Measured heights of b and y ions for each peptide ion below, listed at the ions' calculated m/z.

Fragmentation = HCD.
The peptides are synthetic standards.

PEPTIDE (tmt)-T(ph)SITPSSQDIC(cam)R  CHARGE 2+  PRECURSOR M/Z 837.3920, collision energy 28
175.119:25 "y1"
335.150:9 "y2"
411.184:68 "b1"
448.234:71 "y3"
498.216:11 "b2"
611.300:29 "b3"
712.348:14 "b4"
962.436:100 "y8"
1063.484:61 "y9"
1176.568:21 "y10"
1226.550:19 "b9"
1263.600:66 "y11"

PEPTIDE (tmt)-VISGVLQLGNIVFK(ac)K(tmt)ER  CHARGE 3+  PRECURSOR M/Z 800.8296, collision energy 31
175.119:41 "y1"
304.162:6 "y2"
329.239:83 "b1"
442.323:37 "b2"
489.800:13 "y5^2+"
529.355:23 "b3"
539.335:27 "y6^2+"
586.376:18 "b4"
595.877:12 "y7^2+"
652.898:14 "y8^2+"
661.419:9 "y3"
681.409:31 "y9^2+"
685.445:70 "b5"
737.951:20 "y10^2+"
798.529:56 "b6"
831.525:12 "y4"
858.522:34 "y12^2+"
908.056:8 "y13^2+"
926.587:46 "b7"
936.567:29 "y14^2+"
978.593:33 "y5"
980.083:53 "y15^2+"
1036.625:100 "y16^2+"
1039.671:10 "b8"
1077.662:42 "y6"
1096.693:9 "b9"
1113.685:52 "b16^2+"
1190.746:8 "y7"
1210.736:13 "b10"
1323.820:7 "b11"
1361.810:25 "y9"
1474.894:10 "y10"

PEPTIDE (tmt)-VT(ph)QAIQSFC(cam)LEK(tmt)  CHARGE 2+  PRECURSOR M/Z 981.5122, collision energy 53
329.239:100 "b1"
376.276:66 "y1"
505.318:20 "y2"
510.253:4 "b2"
618.402:10 "y3"
709.348:4 "b4"
778.433:7 "y4"